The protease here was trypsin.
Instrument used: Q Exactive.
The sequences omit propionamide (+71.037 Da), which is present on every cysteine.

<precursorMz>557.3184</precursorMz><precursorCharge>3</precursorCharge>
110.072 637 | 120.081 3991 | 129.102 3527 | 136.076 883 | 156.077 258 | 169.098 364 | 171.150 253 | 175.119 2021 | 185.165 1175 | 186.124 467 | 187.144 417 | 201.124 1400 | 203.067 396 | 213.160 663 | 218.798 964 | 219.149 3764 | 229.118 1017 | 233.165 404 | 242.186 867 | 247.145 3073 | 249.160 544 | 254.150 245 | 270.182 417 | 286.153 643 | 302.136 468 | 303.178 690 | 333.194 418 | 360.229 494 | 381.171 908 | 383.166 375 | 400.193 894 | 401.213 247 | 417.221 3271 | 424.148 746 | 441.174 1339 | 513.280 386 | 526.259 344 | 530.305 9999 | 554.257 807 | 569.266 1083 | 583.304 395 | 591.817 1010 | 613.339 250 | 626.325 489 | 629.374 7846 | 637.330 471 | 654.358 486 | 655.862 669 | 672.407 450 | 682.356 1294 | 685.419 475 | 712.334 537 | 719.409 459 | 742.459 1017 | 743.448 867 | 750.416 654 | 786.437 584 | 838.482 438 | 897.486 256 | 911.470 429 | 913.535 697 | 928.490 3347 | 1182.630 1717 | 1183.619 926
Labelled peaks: 120.081: imm. F | 175.119: y1 | 185.165: int. IV-CO | 213.160: int. IV | 219.149: a2 | 242.186: int. IK | 247.145: b2 | 286.153: y2-NH3 | 303.178: y2 | 360.229: b3 | 400.193: y3-NH3 | 417.221: y3 | 441.174: int. PGN(deam)GN | 513.280: y4-NH3 | 530.305: y4 | 554.257: int. PGN(deam)GNI | 583.304: y11-NH3^2+ | 591.817: y11^2+ | 629.374: y5 | 655.862: y12^2+ | 742.459: y6 | 911.470: b9-NH3 | 928.490: b9 | 1182.630: y11
Proposed peptide: VFIKPGN(deam)GNIVINQR (confidence 90%)
Mods: deamidation on N7 | Calculated monoisotopic mass: 1668.9311 Da | Error: +1.3 ppm | Explained intensity: 66% | Bonds covered: 9 of 14